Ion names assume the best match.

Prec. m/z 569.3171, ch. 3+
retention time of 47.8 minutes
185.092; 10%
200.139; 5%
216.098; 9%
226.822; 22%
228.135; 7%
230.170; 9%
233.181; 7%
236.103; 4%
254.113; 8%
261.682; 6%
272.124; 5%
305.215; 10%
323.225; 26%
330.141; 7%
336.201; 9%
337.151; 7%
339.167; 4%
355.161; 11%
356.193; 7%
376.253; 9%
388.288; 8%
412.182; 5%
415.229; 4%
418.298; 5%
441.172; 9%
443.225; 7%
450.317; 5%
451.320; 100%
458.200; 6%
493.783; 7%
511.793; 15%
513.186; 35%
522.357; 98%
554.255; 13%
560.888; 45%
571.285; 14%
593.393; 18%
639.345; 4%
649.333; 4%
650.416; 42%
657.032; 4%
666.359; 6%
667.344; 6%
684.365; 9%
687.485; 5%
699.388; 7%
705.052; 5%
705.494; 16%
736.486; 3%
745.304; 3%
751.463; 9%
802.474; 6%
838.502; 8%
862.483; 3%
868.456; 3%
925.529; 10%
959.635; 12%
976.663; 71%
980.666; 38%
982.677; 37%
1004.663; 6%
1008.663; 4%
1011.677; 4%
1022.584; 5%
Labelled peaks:
mz,ion
451.320,y1
522.357,y2
261.682,y2 2+
593.393,y3
650.416,y4
751.463,y5
838.502,y6
925.529,y7
1022.584,y8
511.793,y8 2+
216.098,b3
458.200,b5
571.285,b6
684.365,b7
868.456,b9
441.172,b5-NH3
554.255,b6-NH3
666.359,b7-H2O
667.344,b7-NH3
185.092,internal PS
200.139,internal NI-CO
228.135,internal NI
254.113,internal PSS-H2O
272.124,internal PSS
330.141,internal SQN
356.193,internal QNI
443.225,internal SQNI
305.215,cleaved tag
Top hit: GASQNIIPSSTGAAK[+304.2071], 0.99
Modified residues: a TMTpro tag on K15; Precursor error: -2.1 ppm; Explained intensity: 50%; Backbone bonds with an ion: 11 of 14; Order not shown by the fragments: G1-S3, Q4-N5

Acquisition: Cleavage enzyme: trypsin. Note that the instrument was Orbitrap Fusion Lumos.